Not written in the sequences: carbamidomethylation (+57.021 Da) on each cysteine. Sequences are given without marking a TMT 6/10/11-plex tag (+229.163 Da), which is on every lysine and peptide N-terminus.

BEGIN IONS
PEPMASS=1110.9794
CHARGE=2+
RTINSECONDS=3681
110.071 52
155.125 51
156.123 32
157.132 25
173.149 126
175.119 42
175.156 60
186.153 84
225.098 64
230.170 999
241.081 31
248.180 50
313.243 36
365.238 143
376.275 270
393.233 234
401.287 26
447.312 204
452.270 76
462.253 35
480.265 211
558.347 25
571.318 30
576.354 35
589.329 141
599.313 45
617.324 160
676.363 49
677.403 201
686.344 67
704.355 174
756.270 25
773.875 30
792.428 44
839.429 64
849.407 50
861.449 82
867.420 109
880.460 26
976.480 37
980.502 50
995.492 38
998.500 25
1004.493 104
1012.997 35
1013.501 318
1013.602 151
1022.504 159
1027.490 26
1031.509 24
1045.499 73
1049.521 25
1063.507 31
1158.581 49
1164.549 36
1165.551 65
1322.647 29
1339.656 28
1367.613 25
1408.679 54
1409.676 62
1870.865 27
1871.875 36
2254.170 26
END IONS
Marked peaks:
  110.071 immonium H
  225.098 internal SH
  230.170 tag ion
  365.238 a1
  376.275 y1
  393.233 b1
  447.312 y2
  452.270 a2
  462.253 b2-H2O
  480.265 b2
  558.347 y3-H2O
  576.354 y3
  589.329 a3
  599.313 b3-H2O
  617.324 b3
  676.363 a4
  677.403 y4
  686.344 b4-H2O
  704.355 b4
  792.428 y5
  839.429 a5
  849.407 b5-H2O
  861.449 y6-H3PO4
  867.420 b5
  976.480 y7-H3PO4
  980.502 b6
  1049.521 b7-H3PO4
  1164.549 b8-H3PO4
Possible sequences:
1. YSHSYLS(+79.97)DS(+79.97)DTEAK (prob. 0.95)
Precursor mass error: +0.5 ppm
Backbone bonds with an ion: 11 of 13
Organism: Homo sapiens
Observed mass: 2219.944 Da

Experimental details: Sampled organism(s): Homo sapiens. Recorded for this sample: strain: HuCCT1; material: biliary tract cancer cells; extract: IMAC phosphopeptide enrichment. Cleavage enzyme: trypsin. Acquisition was done on Q Exactive.